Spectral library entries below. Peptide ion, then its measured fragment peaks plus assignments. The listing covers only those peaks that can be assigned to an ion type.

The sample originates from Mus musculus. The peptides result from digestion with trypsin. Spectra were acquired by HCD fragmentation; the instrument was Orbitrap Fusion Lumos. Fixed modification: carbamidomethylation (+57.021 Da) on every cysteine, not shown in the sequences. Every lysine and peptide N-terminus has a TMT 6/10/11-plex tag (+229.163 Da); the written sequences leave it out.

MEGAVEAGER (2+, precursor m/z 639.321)
158.092 ... 12 y1-NH3
175.119 ... 57 y1
187.071 ... 9 EG internal
230.170 ... 100 cleaved tag
258.108 ... 8 EGA internal
333.215 ... 15 a1
344.156 ... 14 y3-NH3
361.182 ... 9 y3
361.210 ... 16 b1
415.193 ... 11 y4-NH3
432.220 ... 47 y4
490.253 ... 19 b2
547.275 ... 15 b3
590.317 ... 15 a4
618.311 ... 71 b4
689.386 ... 10 a5
717.379 ... 45 b5
731.368 ... 7 y7
788.389 ... 39 y8
846.422 ... 54 b6
917.428 ... 31 y9
974.479 ... 16 b8
Match confidence: confident, 99%

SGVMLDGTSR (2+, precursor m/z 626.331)
158.093 ... 8 y1-NH3
175.119 ... 25 y1
230.170 ... 36 cleaved tag
245.124 ... 10 y2-NH3
262.151 ... 4 y2
289.207 ... 7 a1
317.202 ... 10 b1
374.224 ... 11 b2
402.209 ... 8 y4-H2O
403.193 ... 6 y4-NH3
420.220 ... 100 y4
445.297 ... 15 a3
473.292 ... 30 b3
518.221 ... 4 y5-NH3
535.247 ... 4 y5
576.338 ... 5 a4
604.333 ... 41 b4
617.326 ... 10 parent-H2O 2+
648.330 ... 4 y6
717.416 ... 12 b5
779.370 ... 6 y7
832.443 ... 48 b6
889.465 ... 13 b7
935.459 ... 10 y9
962.519 ... 4 a8
990.513 ... 6 b8
Match confidence: confident, 99%

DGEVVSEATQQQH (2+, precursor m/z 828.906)
156.077 ... 44 y1
230.170 ... 47 cleaved tag
267.108 ... 20 y2-NH3
345.197 ... 22 b1
531.260 ... 100 b3
602.336 ... 41 a4
630.330 ... 79 b4
729.398 ... 59 b5
816.427 ... 37 b6
945.469 ... 53 b7
1016.511 ... 55 b8
Match confidence: confident, 99%